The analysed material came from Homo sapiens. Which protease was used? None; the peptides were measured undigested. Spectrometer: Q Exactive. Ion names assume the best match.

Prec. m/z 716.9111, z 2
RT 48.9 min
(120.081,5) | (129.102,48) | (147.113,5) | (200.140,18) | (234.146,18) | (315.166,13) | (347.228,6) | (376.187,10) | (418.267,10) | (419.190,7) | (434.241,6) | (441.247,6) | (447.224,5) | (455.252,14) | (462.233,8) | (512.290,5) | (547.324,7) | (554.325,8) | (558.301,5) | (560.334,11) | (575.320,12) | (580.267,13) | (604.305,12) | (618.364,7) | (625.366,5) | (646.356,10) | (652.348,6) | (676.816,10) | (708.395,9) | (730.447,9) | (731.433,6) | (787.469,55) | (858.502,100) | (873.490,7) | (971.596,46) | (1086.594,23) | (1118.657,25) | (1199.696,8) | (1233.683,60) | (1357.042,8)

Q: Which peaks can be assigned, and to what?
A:
y_1: 147.113
y_2: 234.146
y_3: 347.228
y_4: 418.267
y_6: 560.334
y_8: 730.447
y_9: 787.469
y_10: 858.502
y_11: 971.596
y_12: 1118.657
y_13: 1233.683
b_2: 200.140
b_3: 315.166
b_4: 462.233
b_5: 575.320
b_6: 646.356
b_9: 873.490
b_12: 1086.594
y_1-18: 129.102
a_4: 434.241
a_5: 547.324
a_6: 618.364
parent-17^2: 708.395
internal DFL: 376.187
internal DFLA: 447.224
immonium F: 120.081

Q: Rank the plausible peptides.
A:
1) AKDFLAGGIAAAISK (confident)

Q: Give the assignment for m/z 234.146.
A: m/z 234.146 is y_2: the last 2 residues (SK), charge 1+.

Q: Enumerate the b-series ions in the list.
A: b2, b3, b4, b5, b6, b9 and b12.